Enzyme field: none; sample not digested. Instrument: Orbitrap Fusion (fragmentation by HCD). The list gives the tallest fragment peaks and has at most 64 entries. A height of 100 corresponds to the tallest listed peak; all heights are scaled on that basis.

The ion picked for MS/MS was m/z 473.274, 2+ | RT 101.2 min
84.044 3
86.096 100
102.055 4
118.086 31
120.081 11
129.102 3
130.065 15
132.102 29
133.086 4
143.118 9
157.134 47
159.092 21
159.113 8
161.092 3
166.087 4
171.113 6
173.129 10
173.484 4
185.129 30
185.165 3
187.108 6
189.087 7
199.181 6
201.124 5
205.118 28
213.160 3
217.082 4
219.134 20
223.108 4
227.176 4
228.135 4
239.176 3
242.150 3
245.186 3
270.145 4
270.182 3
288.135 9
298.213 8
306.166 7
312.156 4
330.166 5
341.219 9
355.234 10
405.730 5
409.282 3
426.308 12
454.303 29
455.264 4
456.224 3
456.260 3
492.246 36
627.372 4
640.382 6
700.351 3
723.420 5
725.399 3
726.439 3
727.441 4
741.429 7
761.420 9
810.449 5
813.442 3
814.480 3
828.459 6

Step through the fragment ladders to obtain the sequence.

Precursor record: m/z 473.274 | charge 2+ | neutral mass 944.533 Da.

In the y series, reading runs from the C-terminus and begins at water plus a proton (19.018):
y1 118.086: +99.068 = V
y2 205.118: +87.032 = S
y3 306.166: +101.048 = T
y4 492.246: +186.080 = W
y? 761.420: +269.174 = tentatively L/I + R, order unknown
Delta (MH+ - last y): 184.12 = tentatively A + L/I, order unknown

The b series goes from the N-terminus, and its starting value is a proton (1.007):
b2 185.129: +184.122 = tentatively A + L/I, order unknown
b3 298.213: +113.084 = L/I
b4 355.234: +57.021 = G
b5 454.303: +99.069 = V
b6 640.382: +186.079 = W
b7 741.429: +101.047 = T
b8 828.459: +87.030 = S
MH+ less water exceeds the last b ion by 99.07, corresponding to V

These singly charged ions give only part of the sequence: {184.122}LGVWTSV. Leu and Ile weigh the same, so both are written L.

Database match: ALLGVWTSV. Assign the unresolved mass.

The gap of 184.122 is AL, calculated 184.121.
Peptide mass: 944.533 Da (calculated).

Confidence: 0.99
Marked peaks:
mz,ion
86.096,Imm-L/I
118.086,y1
143.118,int. LG-CO
157.134,a2
159.092,Imm-W
161.092,int. TS-CO
171.113,int. LG
185.129,b2
187.108,y2-H2O
189.087,int. TS
199.181,int. LL-CO
205.118,y2
227.176,int. LL
270.182,int. LGV
288.135,int. WT
298.213,b3
306.166,y3
355.234,b4
426.308,a5
454.303,b5
456.260,int. LGVW
492.246,y4
640.382,b6
723.420,b7-H2O
741.429,b7
761.420,y7
810.449,b8-H2O
828.459,b8